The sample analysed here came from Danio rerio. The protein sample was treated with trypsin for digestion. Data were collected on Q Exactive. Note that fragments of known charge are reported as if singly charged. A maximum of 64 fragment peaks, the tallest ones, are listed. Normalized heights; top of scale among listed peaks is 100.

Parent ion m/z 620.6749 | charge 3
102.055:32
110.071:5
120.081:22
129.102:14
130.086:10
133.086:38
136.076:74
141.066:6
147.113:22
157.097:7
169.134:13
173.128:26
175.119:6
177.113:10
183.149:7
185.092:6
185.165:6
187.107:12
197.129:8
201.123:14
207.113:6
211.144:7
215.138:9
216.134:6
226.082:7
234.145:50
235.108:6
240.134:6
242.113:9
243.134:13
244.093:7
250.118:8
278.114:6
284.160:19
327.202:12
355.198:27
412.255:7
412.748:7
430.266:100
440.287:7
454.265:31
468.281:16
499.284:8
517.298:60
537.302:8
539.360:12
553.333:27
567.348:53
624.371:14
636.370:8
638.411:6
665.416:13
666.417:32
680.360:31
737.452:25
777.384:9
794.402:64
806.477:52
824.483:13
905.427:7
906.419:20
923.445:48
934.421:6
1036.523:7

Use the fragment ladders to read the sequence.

The precursor is at m/z 620.6749, its charge is 3+, and its neutral mass is 1859.003 Da.

y ladder (C-terminus first), start = water + proton (19.018):
y1 147.113: +128.095 = K
y2 234.145: +87.032 = S
y4 430.266: +196.121 = a mass that would fit P + V
y5 517.298: +87.032 = S
y6 680.360: +163.062 = Y
y7 794.402: +114.042 = N
y8 923.445: +129.043 = E
y9 1036.523: +113.078 = L/I
From the last y ion up to MH+: 823.49 = a gap, left open

Reading the b ions from the N-terminus, with a proton (1.007) as the start:
b2 211.144: +210.137 = a mass that would fit L/I + P
b4 355.198: +144.054 = a mass that would fit G + S
b5 468.281: +113.083 = L/I
b6 567.348: +99.067 = V
b7 666.417: +99.069 = V
b8 737.452: +71.035 = A
b9 824.483: +87.031 = S

That gives [gap 210.137][gap 144.054]LVVASLENYS[gap 196.121]SK; these steps do not settle the rest. Read L as L or I.

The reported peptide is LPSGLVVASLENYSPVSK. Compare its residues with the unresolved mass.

- LP: calculated 210.137, observed 210.137
- SG: calculated 144.053, observed 144.054
- PV: calculated 196.121, observed 196.121
Peptide mass: 1859.004 Da (calculated).

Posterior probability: 99%
Fragment assignments:
  102.055 imm. E
  129.102 y1-H2O
  130.086 y1-NH3
  136.076 imm. Y
  147.113 y1
  157.097 internal-PS-CO
  169.134 internal-PV-CO
  173.128 internal-SL-CO
  183.149 a2
  185.092 internal-PS
  187.107 internal-VS
  197.129 internal-PV
  201.123 internal-SL
  211.144 b2
  215.138 internal-LE-CO
  216.134 y2-H2O
  226.082 internal-EN-H2O
  234.145 y2
  242.113 internal-PSG
  243.134 internal-LE
  244.093 internal-EN
  250.118 internal-NY-CO
  278.114 internal-NY
  284.160 internal-SPV
  327.202 a4
  355.198 b4
  412.255 y4-H2O
  430.266 y4
  440.287 a5
  454.265 internal-PSGLV
  468.281 b5
  499.284 y5-H2O
  517.298 y5
  553.333 internal-PSGLVV
  567.348 b6
  666.417 b7
  680.360 y6
  737.452 b8
  777.384 y7-NH3
  794.402 y7
  806.477 b9-H2O
  824.483 b9
  905.427 y8-H2O
  906.419 y8-NH3
  923.445 y8
  1036.523 y9